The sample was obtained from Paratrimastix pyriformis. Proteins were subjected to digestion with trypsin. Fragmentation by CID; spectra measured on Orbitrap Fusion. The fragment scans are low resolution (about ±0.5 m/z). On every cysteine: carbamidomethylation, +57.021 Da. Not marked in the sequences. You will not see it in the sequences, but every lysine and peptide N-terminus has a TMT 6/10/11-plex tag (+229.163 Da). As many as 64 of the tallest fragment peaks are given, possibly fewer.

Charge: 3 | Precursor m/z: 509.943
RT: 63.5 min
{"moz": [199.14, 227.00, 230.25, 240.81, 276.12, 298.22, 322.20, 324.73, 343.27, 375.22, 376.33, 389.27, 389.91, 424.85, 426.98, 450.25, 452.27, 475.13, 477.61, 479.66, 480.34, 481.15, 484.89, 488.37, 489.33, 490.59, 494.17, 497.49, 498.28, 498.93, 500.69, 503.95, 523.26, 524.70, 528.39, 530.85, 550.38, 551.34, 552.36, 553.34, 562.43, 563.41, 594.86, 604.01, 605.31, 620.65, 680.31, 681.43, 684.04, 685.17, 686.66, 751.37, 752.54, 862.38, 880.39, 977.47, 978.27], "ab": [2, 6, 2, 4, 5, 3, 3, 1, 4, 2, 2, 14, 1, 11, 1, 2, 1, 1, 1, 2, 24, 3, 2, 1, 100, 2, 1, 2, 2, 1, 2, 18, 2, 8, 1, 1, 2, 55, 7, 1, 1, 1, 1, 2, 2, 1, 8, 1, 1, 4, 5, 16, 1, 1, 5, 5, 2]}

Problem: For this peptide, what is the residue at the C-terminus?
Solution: Arginine (R)

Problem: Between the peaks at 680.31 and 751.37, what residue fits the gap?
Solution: The two peaks differ by 71.06; this matches alanine (A), residue mass 71.04.

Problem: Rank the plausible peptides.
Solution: LHAPEAETQFR
Certainty: 99%

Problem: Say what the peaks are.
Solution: b2 2+ at 240.81, y2 at 322.20, b1 at 343.27, b5 2+ at 389.27, b6 2+ at 424.85, b2 at 480.34, b2 M+1 at 481.15, y8 2+ or b7 2+ at 489.33, precursor-H2O 3+ at 503.95, y9 2+ at 524.70, b3 or y4 at 551.34, b9 2+ at 604.01, y5 at 680.31, y5 M+1 at 681.43, y6 at 751.37, y6 M+1 at 752.54, y7 at 880.39

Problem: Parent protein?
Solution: Ribosome biogenesis protein BMS1 (PAPYR_7840, A0ABQ8UEF3), residues 491 to 501.

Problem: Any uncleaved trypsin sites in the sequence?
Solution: No missed cleavages.

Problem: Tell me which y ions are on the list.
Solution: y2, y5, y6, y7 and y9.